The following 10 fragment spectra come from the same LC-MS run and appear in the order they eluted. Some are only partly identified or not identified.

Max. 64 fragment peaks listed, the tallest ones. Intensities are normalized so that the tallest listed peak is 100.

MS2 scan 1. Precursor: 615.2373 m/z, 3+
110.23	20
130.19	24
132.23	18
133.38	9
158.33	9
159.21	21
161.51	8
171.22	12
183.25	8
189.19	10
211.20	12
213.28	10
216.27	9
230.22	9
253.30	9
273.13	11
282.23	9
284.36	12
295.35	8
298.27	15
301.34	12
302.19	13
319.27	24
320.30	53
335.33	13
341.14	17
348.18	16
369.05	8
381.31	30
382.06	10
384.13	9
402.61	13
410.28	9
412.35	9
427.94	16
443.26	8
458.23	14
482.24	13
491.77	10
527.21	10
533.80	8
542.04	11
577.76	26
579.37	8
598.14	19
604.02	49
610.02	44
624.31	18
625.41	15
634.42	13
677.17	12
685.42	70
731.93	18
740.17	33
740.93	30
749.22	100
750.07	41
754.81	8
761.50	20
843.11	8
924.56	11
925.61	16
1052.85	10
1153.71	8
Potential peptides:
1) C[+57.0215]WQTNTQ[+0.9840]YHC[+57.0215]EC[+57.0215]R - 0.80
2) C[+57.0215]WQTN[+0.9840]TQYHC[+57.0215]EC[+57.0215]R - 0.10
The peaks do not settle the modification site.
Source protein: Neurogenic locus notch homolog protein 1 (Notch1, Q01705)
Peaks accounted for for the leading candidate: 110.23 imm(H), 159.21 imm(W), 335.33 y2, 381.31 y5²⁺, 458.23 b3-NH3, 527.21 y7²⁺, 577.76 y8²⁺, 624.31 y4, 685.42 y10²⁺, 749.22 y11²⁺, 761.50 y5

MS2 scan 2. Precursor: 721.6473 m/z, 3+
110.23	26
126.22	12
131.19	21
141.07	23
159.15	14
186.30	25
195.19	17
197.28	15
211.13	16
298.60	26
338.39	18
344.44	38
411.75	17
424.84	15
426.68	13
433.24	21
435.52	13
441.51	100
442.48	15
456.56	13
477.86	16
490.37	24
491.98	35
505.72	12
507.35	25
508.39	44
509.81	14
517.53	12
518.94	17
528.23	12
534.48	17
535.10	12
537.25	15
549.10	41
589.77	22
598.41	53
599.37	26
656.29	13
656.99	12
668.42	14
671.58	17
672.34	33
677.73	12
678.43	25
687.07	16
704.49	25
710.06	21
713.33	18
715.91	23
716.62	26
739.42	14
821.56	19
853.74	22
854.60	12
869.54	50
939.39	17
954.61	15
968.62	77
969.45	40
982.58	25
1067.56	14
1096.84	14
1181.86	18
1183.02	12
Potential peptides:
1) GTQGVHC[+57.0215]EINVDDC[+57.0215]HPPLD - 0.99
Bonds covered: 7 of 18 | Source protein: Neurogenic locus notch homolog protein 1 (Notch1, Q01705) | Peptide ends: one end was not made by the enzyme | Residues whose order the peaks leave open: G1-Q3, G4-E8, D12-H15, P17-D19
Peaks accounted for: 110.23 imm(H), 344.44 y3, 435.52 b8²⁺, 441.51 y4, 442.48 y4 iso1, 491.98 b9²⁺, 534.48 y9²⁺, 549.10 b10²⁺, 598.41 b11²⁺, 715.91 p-H2O³⁺, 869.54 b8, 939.39 y16²⁺, 968.62 y8, 969.45 y8 iso1, 982.58 b9, 1067.56 y9, 1096.84 b10, 1181.86 y10, 1183.02 y10 iso1

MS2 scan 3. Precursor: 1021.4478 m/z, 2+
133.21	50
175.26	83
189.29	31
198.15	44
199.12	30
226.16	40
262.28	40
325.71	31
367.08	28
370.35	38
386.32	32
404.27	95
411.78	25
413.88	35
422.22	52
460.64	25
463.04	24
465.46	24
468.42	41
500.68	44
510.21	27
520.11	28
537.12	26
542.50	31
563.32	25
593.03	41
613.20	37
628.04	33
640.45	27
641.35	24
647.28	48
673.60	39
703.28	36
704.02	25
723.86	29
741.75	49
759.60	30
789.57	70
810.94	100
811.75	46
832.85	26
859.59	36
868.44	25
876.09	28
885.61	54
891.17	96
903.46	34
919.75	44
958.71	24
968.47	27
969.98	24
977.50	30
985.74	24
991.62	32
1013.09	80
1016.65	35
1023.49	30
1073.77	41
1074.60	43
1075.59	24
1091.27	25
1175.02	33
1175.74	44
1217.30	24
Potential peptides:
1) C[+57.0215]TC[+57.0215]PQGYTGLN[+0.9840]C[+57.0215]QNLVR - 0.40
2) C[+57.0215]TC[+57.0215]PQ[+0.9840]GYTGLNC[+57.0215]QNLVR - 0.20
The peaks do not settle the modification site.
Peaks accounted for for the leading candidate: 133.21 a1, 175.26 y1, 262.28 b2, 404.27 b3-H2O, 422.22 b3, 647.28 b5, 789.57 y6, 810.94 y14²⁺, 891.17 y15²⁺, 968.47 b8, 1074.60 y9, 1075.59 y9 iso1, 1175.74 y10

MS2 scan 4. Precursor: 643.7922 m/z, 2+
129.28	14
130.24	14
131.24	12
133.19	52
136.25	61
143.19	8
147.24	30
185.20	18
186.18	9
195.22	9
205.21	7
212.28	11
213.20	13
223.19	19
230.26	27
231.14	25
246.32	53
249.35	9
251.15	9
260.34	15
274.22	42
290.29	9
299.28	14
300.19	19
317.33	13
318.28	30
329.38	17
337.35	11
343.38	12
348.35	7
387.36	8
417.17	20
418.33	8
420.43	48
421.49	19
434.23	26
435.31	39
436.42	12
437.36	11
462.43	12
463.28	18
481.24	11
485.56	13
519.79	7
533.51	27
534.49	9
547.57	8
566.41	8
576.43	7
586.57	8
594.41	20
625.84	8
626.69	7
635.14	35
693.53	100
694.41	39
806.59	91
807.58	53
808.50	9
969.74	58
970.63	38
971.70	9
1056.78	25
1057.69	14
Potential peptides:
1) DN[+0.9840]SYLC[+57.0215]LC[+57.0215]LK - 0.70
Peaks accounted for: 129.28 y1-H2O, 130.24 y1-NH3, 136.25 imm(Y), 147.24 y1, 213.20 b2-H2O, 260.34 y2, 290.29 a3, 300.19 b3-H2O, 318.28 b3, 420.43 y3, 421.49 y3 iso1, 463.28 b4-H2O, 481.24 b4, 485.56 y7²⁺, 533.51 y4, 534.49 y4 iso1, 566.41 a5, 576.43 b5-H2O, 586.57 y9²⁺, 594.41 b5, 635.14 p-H2O²⁺, 693.53 y5, 694.41 y5 iso1, 806.59 y6, 807.58 y6 iso1, 969.74 y7, 970.63 y7 iso1, 1056.78 y8, 1057.69 y8 iso1

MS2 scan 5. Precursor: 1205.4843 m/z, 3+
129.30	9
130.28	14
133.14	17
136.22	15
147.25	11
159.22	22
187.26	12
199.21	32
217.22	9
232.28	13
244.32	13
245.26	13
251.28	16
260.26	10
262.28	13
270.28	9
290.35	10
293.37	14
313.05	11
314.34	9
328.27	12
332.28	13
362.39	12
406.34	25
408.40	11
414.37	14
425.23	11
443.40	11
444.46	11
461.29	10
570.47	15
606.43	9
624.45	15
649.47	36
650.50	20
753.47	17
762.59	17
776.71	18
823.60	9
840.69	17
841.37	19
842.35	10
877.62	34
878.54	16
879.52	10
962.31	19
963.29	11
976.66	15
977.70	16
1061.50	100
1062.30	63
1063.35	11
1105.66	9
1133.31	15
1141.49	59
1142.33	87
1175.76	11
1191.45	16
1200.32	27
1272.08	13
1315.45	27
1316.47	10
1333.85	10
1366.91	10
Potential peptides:
1) ESEDYESFSC[+57.0215]VC[+57.0215]PTGWQGQ[+0.9840]TC[+57.0215]EVDINEC[+57.0215]VK - 0.50
2) ESEDYESFSC[+57.0215]VC[+57.0215]PTGWQ[+0.9840]GQTC[+57.0215]EVDINEC[+57.0215]VK - 0.45
The peaks do not settle the modification site.
Source protein: Neurogenic locus notch homolog protein 1 (Notch1, Q01705)
Peaks accounted for for the leading candidate: 129.30 y1-H2O, 130.28 y1-NH3, 136.22 imm(Y), 147.25 y1, 159.22 imm(W), 199.21 b2-H2O, 217.22 b2, 328.27 b3-H2O, 406.34 y3, 443.40 b4-H2O, 461.29 b4, 606.43 b5-H2O, 624.45 b5, 649.47 y5, 650.50 y5 iso1, 753.47 b6, 762.59 y6, 877.62 y7, 878.54 y7 iso1, 976.66 y8, 1061.50 y18²⁺, 1105.66 y9, 1141.49 y19²⁺, 1175.76 b20²⁺, 1191.45 y20²⁺, 1366.91 y11

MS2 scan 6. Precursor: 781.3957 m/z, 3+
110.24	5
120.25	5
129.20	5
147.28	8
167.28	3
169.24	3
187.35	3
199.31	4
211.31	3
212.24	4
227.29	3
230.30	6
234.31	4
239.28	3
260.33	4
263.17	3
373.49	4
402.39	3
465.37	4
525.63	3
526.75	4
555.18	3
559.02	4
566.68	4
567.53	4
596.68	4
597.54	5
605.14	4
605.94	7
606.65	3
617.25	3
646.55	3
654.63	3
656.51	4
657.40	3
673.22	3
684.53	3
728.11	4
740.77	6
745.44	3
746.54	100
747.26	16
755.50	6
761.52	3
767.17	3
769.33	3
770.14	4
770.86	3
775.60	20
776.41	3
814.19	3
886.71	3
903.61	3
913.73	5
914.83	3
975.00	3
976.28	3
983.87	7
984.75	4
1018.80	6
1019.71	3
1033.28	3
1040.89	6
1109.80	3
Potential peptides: unassigned

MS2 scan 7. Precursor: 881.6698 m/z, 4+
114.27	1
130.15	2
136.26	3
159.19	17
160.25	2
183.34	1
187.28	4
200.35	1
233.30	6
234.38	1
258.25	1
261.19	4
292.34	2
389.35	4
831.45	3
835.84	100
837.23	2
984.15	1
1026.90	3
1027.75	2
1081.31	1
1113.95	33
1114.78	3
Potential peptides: unidentified

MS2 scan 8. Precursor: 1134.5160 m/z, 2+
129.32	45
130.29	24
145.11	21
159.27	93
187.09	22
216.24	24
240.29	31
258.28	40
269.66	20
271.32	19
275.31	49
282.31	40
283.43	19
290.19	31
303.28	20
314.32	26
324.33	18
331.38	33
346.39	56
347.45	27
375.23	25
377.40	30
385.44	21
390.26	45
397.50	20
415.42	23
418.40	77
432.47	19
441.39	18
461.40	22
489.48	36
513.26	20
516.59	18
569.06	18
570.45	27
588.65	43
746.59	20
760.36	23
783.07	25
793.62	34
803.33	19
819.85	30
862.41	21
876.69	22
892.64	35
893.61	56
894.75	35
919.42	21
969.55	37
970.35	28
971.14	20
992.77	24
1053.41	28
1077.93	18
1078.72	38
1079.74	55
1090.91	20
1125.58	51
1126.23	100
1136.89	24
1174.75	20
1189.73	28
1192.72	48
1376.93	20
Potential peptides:
1) SGWTGVNC[+57.0215]DVLSVSC[+57.0215]EVAAQ[+0.9840]K - 0.65
Peaks accounted for: 129.32 y1-H2O, 159.27 imm(W), 258.28 y2-H2O, 303.28 a3, 314.32 b3-NH3, 331.38 b3, 418.40 y4, 432.47 b4, 461.40 a5, 489.48 b5, 570.45 b6-H2O, 893.61 y8, 894.75 y8 iso1, 919.42 y17²⁺, 969.55 y18²⁺, 992.77 y9, 1079.74 y10, 1125.58 p-H2O²⁺, 1174.75 y11-H2O, 1189.73 b11, 1192.72 y11

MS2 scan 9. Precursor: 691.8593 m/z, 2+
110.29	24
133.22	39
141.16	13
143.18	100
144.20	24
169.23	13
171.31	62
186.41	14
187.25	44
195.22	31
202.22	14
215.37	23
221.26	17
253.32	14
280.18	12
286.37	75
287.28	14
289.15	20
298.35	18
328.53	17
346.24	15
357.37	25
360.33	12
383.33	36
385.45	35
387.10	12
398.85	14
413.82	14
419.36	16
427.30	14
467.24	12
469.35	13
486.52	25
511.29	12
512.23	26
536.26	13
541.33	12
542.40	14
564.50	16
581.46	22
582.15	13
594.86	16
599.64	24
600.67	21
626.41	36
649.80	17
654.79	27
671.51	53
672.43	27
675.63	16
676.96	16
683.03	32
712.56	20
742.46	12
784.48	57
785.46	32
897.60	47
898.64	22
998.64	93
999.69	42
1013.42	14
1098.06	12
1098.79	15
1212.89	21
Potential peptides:
1) GIDVTLLC[+57.0215]QHGGL - 0.99
Bonds covered: 9 of 12 | Source protein: Neurogenic locus notch homolog protein 1 (Notch1, Q01705) | Peptide ends: one end was not made by the enzyme | Residues whose order the peaks leave open: G1-I2, H10-G12
Peaks accounted for: 110.29 imm(H), 143.18 a2, 171.31 b2, 286.37 b3, 357.37 a4, 383.33 y4, 385.45 b4, 486.52 b5, 511.29 y5, 581.46 b6-H2O, 599.64 b6, 626.41 b12²⁺, 671.51 y6, 672.43 y6 iso1, 683.03 p-H2O²⁺, 712.56 b7, 784.48 y7, 785.46 y7 iso1, 897.60 y8, 898.64 y8 iso1, 998.64 y9, 999.69 y9 iso1, 1212.89 y11

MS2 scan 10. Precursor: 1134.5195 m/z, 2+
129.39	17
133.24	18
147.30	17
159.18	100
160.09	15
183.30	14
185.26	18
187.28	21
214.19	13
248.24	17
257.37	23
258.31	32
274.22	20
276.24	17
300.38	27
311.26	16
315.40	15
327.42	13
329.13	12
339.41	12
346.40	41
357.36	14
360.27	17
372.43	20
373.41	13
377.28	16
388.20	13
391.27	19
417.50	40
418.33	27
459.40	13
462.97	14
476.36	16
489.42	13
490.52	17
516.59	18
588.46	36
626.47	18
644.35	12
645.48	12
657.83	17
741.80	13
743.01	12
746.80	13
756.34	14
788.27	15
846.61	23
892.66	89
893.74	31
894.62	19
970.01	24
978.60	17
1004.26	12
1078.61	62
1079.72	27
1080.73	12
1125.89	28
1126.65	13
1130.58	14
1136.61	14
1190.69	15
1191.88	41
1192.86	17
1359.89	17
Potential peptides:
1) SGWTGVN[+0.9840]C[+57.0215]DVLSVSC[+57.0215]EVAAQK - 0.90
Bonds covered: 11 of 20 | Source protein: Neurogenic locus notch homolog protein 1 (Notch1, Q01705) | Residues whose order the peaks leave open: S1-G5, N7-D9, S12-V13, S14-C15, A19-Q20
Peaks accounted for: 147.30 y1, 159.18 imm(W), 257.37 y2-H2O, 258.31 y2-NH3, 346.40 y3, 417.50 y4, 489.42 b5, 516.59 y5, 588.46 b6, 645.48 y6, 846.61 b8-NH3, 892.66 y8, 893.74 y8 iso1, 978.60 b9, 1078.61 y10, 1079.72 y10 iso1, 1125.89 p-H2O²⁺, 1190.69 b11, 1191.88 y11, 1192.86 y11 iso1, 1359.89 b13-NH3

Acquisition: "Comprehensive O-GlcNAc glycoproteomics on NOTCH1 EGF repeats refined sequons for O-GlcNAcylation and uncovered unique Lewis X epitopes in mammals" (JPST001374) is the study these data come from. The origin of the sample is Mus musculus. Sample details: genotype: EOGT overexpression. The proteins were cleaved with trypsin. MS instrument: Orbitrap Fusion | fragmentation: HCD. MS2 resolution: low (0.5 m/z tolerance).